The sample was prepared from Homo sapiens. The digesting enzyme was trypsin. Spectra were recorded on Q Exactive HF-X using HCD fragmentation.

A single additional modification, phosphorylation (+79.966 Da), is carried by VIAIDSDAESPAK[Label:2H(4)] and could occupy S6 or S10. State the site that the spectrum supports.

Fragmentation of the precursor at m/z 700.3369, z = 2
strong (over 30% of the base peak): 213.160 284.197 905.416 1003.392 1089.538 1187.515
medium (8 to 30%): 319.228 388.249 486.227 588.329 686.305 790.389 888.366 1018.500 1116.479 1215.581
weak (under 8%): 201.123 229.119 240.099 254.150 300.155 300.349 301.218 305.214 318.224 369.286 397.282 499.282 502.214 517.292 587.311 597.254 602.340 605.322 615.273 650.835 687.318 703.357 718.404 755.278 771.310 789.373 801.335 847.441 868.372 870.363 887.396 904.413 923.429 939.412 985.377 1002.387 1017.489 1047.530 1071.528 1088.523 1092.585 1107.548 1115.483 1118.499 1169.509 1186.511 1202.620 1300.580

There is a fit between y4 at 486.227, y6 at 686.305 and y7 at 801.335 and S10, and none between y4 at 486.227, y6 at 686.305 and y7 at 801.335 and S6. The modified site is S10, giving VIAIDSDAES[Phospho]PAK[Label:2H(4)].

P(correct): 99%
Ions assigned:
| m/z | ion |
|---|---|
| 201.123 | int. ID-CO |
| 213.160 | b2 |
| 229.119 | int. ID |
| 284.197 | b3 |
| 300.155 | int. AID |
| 301.218 | y3-H2O |
| 319.228 | y3 |
| 369.286 | a4 |
| 388.249 | y4-H3PO4 |
| 397.282 | b4 |
| 486.227 | y4 |
| 517.292 | y5-H3PO4 |
| 588.329 | y6-H3PO4 |
| 597.254 | y5-H2O |
| 615.273 | y5 |
| 686.305 | y6 |
| 703.357 | y7-H3PO4 |
| 790.389 | y8-H3PO4 |
| 801.335 | y7 |
| 870.363 | y8-H2O |
| 888.366 | y8 |
| 905.416 | y9-H3PO4 |
| 985.377 | y9-H2O |
| 1003.392 | y9 |
| 1018.500 | y10-H3PO4 |
| 1089.538 | y11-H3PO4 |
| 1116.479 | y10 |
| 1169.509 | y11-H2O |
| 1187.515 | y11 |
| 1202.620 | y12-H3PO4 |